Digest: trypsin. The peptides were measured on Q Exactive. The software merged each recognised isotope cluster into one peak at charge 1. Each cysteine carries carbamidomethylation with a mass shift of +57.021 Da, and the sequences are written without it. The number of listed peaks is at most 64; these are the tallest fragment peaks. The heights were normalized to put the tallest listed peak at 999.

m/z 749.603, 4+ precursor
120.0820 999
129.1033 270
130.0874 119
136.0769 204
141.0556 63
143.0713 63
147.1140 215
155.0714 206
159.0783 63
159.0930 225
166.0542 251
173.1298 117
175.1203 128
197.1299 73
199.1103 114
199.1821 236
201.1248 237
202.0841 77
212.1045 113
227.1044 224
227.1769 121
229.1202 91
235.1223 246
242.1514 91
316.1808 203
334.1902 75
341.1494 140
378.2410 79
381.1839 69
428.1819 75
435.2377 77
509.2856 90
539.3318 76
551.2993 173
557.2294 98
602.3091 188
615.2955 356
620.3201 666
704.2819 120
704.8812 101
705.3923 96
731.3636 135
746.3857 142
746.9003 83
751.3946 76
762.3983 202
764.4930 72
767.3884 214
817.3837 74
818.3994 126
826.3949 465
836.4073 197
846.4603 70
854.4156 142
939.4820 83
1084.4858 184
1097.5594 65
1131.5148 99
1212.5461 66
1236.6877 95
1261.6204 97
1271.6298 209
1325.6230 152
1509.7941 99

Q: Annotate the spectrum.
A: 147.11 [y1 +K], 381.18 [y3 +M(ox)S], 615.30 [y5 +PH], 826.39 [y7 +PN], 1084.49 [y9 +EE], 1212.55 [y10 +Q], 1325.62 [y11 +L], 235.12 [b2 +HP], 334.19 [b3 +V], 435.24 [b4 +T], 620.32 [b6 +GQ], 767.39 [b7 +F], 854.42 [b8 +S], 129.10 [y1-H2O], 130.09 [y1-NH3], 551.30 [y5-CH4SO], 762.40 [y7-CH4SO], 1261.62 [y11-CH4SO], 316.18 [b3-H2O], 602.31 [b6-H2O], 836.41 [b8-H2O], 159.08 [TG internal], 173.13 [VT-CO internal], 197.13 [PV internal], 199.11 [PE-CO internal], 199.18 [IL-CO internal], 201.12 [VT internal], 202.08 [NS internal], 212.10 [PN internal], 227.10 [PE internal], 227.18 [IL internal], 242.15 [LQ internal], 341.15 [PEN internal], 428.18 [SPEN internal], 120.08 [F immonium]

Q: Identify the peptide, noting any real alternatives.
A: HPVTGQFSPENSEFILQEEPNPHM(ox)SK
ID confidence: almost certain

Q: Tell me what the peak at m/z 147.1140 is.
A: m/z 147.1140 is due to y1, that is, the last residue (K), charge 1+.

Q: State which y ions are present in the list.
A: y1, y3, y5, y7, y9, y10 and y11.

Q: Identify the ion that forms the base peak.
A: m/z 120.0820 is F immonium: the immonium ion of phenylalanine.

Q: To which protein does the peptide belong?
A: Pleckstrin homology domain-containing family A member 7 (PLEKHA7, Q6IQ23), residues 84 to 109.